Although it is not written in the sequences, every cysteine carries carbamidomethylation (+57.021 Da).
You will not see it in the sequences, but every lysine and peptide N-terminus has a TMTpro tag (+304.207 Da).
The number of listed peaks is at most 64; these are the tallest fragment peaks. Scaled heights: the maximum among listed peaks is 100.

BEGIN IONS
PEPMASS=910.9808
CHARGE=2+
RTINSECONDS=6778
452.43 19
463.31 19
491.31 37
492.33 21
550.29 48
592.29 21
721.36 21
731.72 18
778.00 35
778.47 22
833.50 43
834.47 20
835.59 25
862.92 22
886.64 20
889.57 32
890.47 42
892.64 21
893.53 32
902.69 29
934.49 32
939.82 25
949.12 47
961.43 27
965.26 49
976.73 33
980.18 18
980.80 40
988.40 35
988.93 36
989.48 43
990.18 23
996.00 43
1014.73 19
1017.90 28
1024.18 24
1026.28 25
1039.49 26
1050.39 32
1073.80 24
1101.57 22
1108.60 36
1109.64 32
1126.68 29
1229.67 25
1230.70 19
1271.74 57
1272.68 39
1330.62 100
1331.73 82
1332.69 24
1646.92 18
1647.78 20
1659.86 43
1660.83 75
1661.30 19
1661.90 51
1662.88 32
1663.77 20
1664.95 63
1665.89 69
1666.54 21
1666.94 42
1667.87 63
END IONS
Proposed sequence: WTQLGAFYPFMR
ID confidence: firm, 99%
Next best: none
Theoretical neutral mass: 1819.9404 Da; Matched intensity: 34%; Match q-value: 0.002; Precursor neutral mass: 1819.947 Da; Order not shown by the fragments: P9-M11
Matched peaks:
y11: 1330.62
y11 M+1: 1331.73
b8: 1271.74
y4: 550.29
b4: 833.50
b5: 890.47
b8 M+1: 1272.68
b1: 491.31
b7: 1108.60
y8: 988.40
b7 M+1: 1109.64
b6: 961.43
y10: 1229.67
y9: 1101.57
b2: 592.29
b11 M+1: 1647.78
b4 M+1: 834.47
y10 M+1: 1230.70
a1: 463.31
b11: 1646.92

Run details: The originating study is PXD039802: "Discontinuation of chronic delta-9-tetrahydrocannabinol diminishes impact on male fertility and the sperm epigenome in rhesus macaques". Biological source: Macaca mulatta. Conditions of this sample: run type: fraction series; material: seminal fluid; mixed conditions: pre-THC, moderate THC, heavy THC and post-discontinuation samples plus pooled reference. The sample was digested using trypsin. The instrument used was Orbitrap Fusion. Fragment tolerance: 0.5 m/z.